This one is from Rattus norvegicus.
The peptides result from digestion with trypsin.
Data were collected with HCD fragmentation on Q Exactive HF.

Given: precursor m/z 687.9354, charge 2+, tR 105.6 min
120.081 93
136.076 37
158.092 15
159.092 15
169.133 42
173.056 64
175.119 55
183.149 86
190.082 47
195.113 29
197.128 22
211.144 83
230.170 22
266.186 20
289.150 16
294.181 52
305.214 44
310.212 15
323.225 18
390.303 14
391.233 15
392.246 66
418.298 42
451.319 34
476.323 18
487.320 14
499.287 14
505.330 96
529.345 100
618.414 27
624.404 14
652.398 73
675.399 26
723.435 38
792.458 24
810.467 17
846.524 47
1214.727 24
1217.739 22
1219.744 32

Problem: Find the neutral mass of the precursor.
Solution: Result 1373.856 Da; calc: (m/z − 1.00728) × 2.

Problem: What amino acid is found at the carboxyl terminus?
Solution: Arginine, i.e. R.

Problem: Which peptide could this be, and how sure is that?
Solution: [TMTpro]-SLLLDVLAAR
Estimated probability: 0.99

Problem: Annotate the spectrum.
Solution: 158.09 y1-NH3, 175.12 y1, 305.21 whole tag, 392.25 b1, 487.32 b2-H2O, 505.33 b2, 529.35 y5, 618.41 b3, 846.52 b5

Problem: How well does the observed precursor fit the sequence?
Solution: Computed m/z 687.9356, giving -0.3 ppm error.